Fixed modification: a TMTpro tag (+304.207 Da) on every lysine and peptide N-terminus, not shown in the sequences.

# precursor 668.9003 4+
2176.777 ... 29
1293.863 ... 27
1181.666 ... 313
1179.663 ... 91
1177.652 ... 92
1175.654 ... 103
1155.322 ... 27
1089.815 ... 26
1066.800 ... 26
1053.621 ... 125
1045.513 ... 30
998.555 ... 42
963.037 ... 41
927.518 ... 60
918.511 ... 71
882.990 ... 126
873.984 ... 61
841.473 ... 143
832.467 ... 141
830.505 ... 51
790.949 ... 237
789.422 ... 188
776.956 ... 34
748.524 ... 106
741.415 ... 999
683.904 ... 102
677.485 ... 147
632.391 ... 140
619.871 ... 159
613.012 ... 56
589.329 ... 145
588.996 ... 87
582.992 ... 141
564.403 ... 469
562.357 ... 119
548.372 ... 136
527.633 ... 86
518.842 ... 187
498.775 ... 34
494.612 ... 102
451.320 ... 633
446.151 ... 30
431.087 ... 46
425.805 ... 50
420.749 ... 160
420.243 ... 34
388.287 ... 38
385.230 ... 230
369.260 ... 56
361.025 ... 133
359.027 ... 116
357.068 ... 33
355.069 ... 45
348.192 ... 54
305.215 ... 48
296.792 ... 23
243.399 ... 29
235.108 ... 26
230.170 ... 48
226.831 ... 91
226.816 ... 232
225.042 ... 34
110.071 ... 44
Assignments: tag ion at 305.215, b1(2+) at 369.260, b2(2+) at 425.805, internal SDQD at 446.151, y1 at 451.320, b3(2+) at 518.842, b4(2+) at 562.357, y2 at 564.403, b5(2+) at 619.871, y3 at 677.485, b6(2+) at 683.904, b7(2+) at 741.415, y4 at 748.524, b8(2+) at 790.949, b9-18(2+) at 832.467, b9(2+) at 841.473, b10-18(2+) at 882.990, b11-18(2+) at 918.511, b11(2+) at 927.518, b12(2+) at 963.037, b13(2+) at 998.555
Best match: KLWSDQDVTTAAALLK (very high)
Formula: C103[13C]21H205N23[15N]6O34
Calculated mass: 2671.5730 Da
Precursor mass error: -0.4 ppm
Backbone bonds with an ion: 14 of 15
Residues whose order the peaks leave open: T10-A11

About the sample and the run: Enzyme used for proteolysis: trypsin. Instrument = Orbitrap Fusion Lumos.